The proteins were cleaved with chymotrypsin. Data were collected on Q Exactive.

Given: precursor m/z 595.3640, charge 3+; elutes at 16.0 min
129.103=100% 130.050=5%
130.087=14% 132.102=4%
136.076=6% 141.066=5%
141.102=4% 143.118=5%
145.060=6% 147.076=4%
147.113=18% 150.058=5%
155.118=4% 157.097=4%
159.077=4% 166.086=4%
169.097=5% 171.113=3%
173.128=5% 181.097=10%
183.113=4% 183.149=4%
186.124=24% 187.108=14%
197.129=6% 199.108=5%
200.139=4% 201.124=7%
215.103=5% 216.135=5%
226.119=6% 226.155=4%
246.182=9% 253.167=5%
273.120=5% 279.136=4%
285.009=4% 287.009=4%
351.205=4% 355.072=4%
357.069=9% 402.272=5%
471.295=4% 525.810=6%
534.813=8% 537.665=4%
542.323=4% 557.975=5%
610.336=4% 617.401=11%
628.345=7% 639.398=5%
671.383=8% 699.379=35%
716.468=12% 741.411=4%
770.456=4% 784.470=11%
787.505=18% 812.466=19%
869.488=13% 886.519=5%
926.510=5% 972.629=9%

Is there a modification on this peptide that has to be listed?
No, nothing to report.

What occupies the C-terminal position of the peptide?
K (lysine).

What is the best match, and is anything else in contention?
LREAASAIGKAVSKGVVK (very high, 99%)

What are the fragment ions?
{"129.103": "y1-H2O", "130.087": "y1-NH3", "147.113": "y1", "173.128": "y3^2", "246.182": "y2", "253.167": "b2-NH3", "402.272": "y4", "525.810": "b11-H2O^2", "534.813": "b11^2", "610.336": "b6-H2O", "617.401": "y6", "628.345": "b6", "671.383": "a7", "699.379": "b7", "716.468": "y7", "784.470": "a8", "787.505": "y8", "812.466": "b8", "869.488": "b9", "972.629": "y10"}